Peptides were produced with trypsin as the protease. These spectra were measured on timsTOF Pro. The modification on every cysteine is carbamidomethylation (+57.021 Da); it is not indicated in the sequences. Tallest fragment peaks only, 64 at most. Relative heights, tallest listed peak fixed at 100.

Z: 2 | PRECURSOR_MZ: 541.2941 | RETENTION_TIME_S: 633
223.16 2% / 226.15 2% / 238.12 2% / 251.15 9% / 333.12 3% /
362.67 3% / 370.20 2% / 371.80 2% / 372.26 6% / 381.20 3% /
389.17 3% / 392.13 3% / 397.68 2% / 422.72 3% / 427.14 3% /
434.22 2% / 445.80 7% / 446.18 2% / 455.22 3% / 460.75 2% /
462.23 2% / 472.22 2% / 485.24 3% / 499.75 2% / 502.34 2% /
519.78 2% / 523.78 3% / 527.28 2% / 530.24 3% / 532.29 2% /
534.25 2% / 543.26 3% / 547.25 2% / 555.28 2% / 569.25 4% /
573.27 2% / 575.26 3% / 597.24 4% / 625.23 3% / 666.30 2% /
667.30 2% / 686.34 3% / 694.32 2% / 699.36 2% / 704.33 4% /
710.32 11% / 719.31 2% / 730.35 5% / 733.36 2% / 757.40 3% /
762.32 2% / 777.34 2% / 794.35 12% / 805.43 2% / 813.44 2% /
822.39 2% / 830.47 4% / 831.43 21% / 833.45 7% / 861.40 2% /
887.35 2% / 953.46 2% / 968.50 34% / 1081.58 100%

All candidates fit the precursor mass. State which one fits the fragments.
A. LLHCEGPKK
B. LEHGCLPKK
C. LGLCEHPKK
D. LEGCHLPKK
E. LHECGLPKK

E, peptide LHECGLPKK. Totals of matched b and y ions: 3 for A, 4 for B, 4 for C, 4 for D and 6 for E.

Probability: 95%
Identified fragments:
ion	m/z
a2	223.16
b2	251.15
y3	372.26
p-H2O^2	532.29
a5	569.25
b5	597.24
b6	710.32
y7-H2O	813.44
y7	831.43
y8	968.50
p	1081.58